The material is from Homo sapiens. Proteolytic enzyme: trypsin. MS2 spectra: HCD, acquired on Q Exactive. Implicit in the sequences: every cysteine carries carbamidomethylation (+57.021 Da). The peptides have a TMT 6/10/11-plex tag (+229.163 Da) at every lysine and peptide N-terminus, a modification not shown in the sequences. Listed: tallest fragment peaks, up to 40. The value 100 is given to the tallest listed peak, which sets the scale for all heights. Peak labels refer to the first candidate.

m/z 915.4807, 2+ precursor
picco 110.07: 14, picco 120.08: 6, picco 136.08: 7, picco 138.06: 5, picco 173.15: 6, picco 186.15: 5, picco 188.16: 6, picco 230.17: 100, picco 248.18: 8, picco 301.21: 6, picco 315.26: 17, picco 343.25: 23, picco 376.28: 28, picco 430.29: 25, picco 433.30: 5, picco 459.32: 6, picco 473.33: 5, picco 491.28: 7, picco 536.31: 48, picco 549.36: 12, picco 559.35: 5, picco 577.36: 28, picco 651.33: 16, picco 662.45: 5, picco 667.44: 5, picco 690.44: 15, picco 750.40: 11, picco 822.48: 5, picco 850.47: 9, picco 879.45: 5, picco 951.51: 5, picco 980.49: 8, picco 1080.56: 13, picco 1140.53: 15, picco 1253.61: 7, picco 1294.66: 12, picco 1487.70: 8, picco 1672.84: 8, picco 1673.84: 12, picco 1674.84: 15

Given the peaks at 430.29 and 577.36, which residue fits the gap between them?
Here the gap is 147.07, a match for phenylalanine (F) with its residue mass of 147.07.

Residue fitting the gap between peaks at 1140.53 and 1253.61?
Difference 113.08, in line with leucine or isoleucine (L/I) (residue mass 113.08).

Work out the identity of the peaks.
376.28: y1 +K
536.31: y2 +C
651.33: y3 +D
750.40: y4 +V
879.45: y5 +E
980.49: y6 +T
1140.53: y7 +C
1253.61: y8 +I
1487.70: y10 +SF
343.25: b1 +L
430.29: b2 +S
577.36: b3 +F
690.44: b4 +I
850.47: b5 +C
951.51: b6 +T
1080.56: b7 +E
1294.66: b9 +VD
559.35: b3-18
315.26: a1
549.36: a3
662.45: a4
120.08: imm F
230.17: intact tag

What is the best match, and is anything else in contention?
- LSFICTEVDCK: 99%

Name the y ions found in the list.
y1, y2, y3, y4, y5, y6, y7, y8 and y10.

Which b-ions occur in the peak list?
b1, b2, b3, b4, b5, b6, b7 and b9.